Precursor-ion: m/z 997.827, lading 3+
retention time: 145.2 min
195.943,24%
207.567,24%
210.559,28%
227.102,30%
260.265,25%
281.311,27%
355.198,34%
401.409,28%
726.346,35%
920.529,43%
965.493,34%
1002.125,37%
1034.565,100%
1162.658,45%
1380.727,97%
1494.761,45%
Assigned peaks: 920.529 = y8+, 1034.565 = y9+ +N, 1162.658 = y10+ +K, 1380.727 = y12+ +SM, 227.102 = internal PE, 355.198 = internal PEK
Candidate peptides:
#1 APEKLEDQDVDEEISMKNEFLATIAR, low

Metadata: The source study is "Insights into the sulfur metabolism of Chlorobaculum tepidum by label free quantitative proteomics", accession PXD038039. The sample analysed here came from Chlorobaculum tepidum TLS. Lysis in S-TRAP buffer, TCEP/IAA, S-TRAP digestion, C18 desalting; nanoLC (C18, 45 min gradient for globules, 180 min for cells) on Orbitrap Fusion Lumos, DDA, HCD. Sample conditions: material: whole cell lysate; time: 20 hours post incubation. The protease here was trypsin. Fragmentation: HCD.